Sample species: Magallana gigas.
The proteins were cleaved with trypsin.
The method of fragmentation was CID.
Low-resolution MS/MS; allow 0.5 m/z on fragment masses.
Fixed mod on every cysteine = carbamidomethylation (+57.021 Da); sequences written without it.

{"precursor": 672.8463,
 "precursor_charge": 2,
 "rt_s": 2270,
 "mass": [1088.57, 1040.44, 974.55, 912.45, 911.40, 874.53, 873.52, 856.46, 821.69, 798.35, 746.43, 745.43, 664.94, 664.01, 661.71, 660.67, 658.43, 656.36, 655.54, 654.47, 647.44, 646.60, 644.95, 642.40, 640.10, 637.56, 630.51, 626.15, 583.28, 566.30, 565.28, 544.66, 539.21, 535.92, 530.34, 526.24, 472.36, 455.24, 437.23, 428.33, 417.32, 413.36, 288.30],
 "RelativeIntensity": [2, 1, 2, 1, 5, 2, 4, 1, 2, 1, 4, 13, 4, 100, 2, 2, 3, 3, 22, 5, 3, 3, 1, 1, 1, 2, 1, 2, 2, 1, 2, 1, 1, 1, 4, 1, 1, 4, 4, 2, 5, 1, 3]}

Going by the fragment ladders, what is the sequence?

A neutral mass of 1343.678 Da follows from the precursor at m/z 672.8463 with charge 2+.

Stepping through the y ions from the C-terminus, beginning from water plus a proton (19.018):
y2 288.30: +269.28 = a gap, perhaps L/I + R
y3 417.32: +129.02 = E
y4 530.34: +113.02 = L/I
y5 658.43: +128.09 = K/Q
y6 745.43: +87.00 = S
y7 873.52: +128.09 = K/Q
y9 1088.57: +215.05 = a gap, perhaps K/Q + S, or N + T
Spacing between the final y ion and MH+: 256.12 = tentatively K/Q + K/Q

From these steps alone: (256.12 Da)(215.05 Da)(K/Q)S(K/Q)LE(269.28 Da). Leu and Ile weigh the same, so both are written L.

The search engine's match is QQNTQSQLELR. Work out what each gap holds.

QQ accounts for the 256.12 gap (calc. 256.117).
NT accounts for the 215.05 gap (calc. 215.091).
LR accounts for the 269.28 gap (calc. 269.185).
Its calculated mass is 1343.679 Da, and the precursor gives 1343.678.

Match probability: 99%
Explained peaks: [(288.30, "y2"), (417.32, "y3"), (437.23, "y7^2+"), (455.24, "b4-NH3"), (530.34, "y4"), (583.28, "b5-NH3"), (658.43, "y5"), (664.01, "precursor-H2O^2+"), (745.43, "y6"), (746.43, "y6 isotope"), (873.52, "y7"), (874.53, "y7 isotope"), (911.40, "b8-NH3"), (912.45, "b8-NH3 isotope"), (1088.57, "y9")]